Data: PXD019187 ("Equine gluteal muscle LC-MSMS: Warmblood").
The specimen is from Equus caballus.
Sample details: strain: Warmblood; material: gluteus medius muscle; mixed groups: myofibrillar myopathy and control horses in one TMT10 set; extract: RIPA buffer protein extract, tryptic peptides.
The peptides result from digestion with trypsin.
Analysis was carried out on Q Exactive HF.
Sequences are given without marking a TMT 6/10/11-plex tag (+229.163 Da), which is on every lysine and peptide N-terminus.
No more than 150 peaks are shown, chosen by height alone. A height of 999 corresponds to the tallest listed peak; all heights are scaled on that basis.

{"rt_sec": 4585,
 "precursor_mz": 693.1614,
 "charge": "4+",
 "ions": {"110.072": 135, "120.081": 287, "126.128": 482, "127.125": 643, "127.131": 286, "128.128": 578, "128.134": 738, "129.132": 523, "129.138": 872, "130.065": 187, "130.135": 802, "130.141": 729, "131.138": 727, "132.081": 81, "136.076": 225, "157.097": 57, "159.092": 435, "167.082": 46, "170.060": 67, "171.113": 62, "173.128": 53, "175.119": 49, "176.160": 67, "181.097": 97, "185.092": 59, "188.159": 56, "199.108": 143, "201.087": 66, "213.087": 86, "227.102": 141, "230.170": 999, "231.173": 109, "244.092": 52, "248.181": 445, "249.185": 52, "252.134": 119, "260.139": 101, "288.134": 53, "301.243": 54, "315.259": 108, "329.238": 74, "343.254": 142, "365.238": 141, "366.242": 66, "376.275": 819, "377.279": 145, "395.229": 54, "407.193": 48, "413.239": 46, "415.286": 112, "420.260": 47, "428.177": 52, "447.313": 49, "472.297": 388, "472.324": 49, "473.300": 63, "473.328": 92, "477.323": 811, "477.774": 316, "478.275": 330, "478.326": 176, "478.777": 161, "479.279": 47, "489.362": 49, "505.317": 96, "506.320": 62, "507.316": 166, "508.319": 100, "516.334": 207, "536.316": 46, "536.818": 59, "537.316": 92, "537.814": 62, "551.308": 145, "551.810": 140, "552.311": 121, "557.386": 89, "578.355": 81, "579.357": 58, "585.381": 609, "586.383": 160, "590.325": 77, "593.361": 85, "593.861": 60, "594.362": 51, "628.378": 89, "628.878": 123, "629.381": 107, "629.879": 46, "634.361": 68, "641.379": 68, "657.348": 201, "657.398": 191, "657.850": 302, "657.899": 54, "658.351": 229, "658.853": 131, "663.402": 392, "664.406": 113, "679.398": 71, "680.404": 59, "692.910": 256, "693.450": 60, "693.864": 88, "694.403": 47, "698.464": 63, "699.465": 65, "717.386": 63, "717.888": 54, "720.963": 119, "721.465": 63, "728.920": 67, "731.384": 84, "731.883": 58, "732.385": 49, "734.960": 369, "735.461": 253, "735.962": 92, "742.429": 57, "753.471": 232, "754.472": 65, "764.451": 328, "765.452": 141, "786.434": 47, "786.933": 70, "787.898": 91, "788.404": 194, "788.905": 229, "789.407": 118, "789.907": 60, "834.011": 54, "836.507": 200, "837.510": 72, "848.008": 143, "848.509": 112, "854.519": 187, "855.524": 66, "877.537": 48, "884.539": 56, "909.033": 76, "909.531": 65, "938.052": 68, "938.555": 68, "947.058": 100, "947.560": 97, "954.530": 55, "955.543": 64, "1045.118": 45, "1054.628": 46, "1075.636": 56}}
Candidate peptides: {"IELPATVTGKPEPTITWTK": "firm, 99%"}
Elemental formula: C120[13C]12H216N25[15N]3O35
Calculated mass: 2768.6297 Da
Precursor error: -4.7 ppm
Cleavages seen: 14 of 18
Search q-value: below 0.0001
Protein: Titin (TTN, A0A5F5PKC5)
Protein positions: 14598-14616
Neutral mass: 2768.616 Da
Residues the ladder does not order: P4-A5, G9-K10, P11-E12, P13-T14
Assignments:
376.28	y1
477.32	y2
663.40	y3
764.45	y4
877.54	y5
1075.64	y7
909.03	y12^2
343.25	b1
472.30	b2
585.38	b3
753.47	b5
854.52	b6
1054.63	b8
734.96	b10^2
848.01	b12^2
947.06	b14^2
836.51	b6-H2O
938.05	b14-H2O^2
1045.12	b16-H2O^2
315.26	a1
557.39	a3
413.24	internal PTIT
516.33	internal TGK
641.38	internal GKPE
159.09	imm W
230.17	tag ion
126.13	reporter ion
127.13	reporter ion
127.13	reporter ion
128.13	reporter ion
128.13	reporter ion
129.13	reporter ion
129.14	reporter ion
130.14	reporter ion
130.14	reporter ion
131.14	reporter ion
231.17	tag ion 13C
377.28	y1 13C
473.30	b2 13C
478.33	y2 13C
586.38	b3 13C
664.41	y3 13C
735.46	b10^2 13C
735.96	b10^2 13C2
754.47	b5 13C
765.45	y4 13C
837.51	b6-H2O 13C
848.51	b12^2 13C
855.52	b6 13C
909.53	y12^2 13C
938.56	b14-H2O^2 13C
947.56	b14^2 13C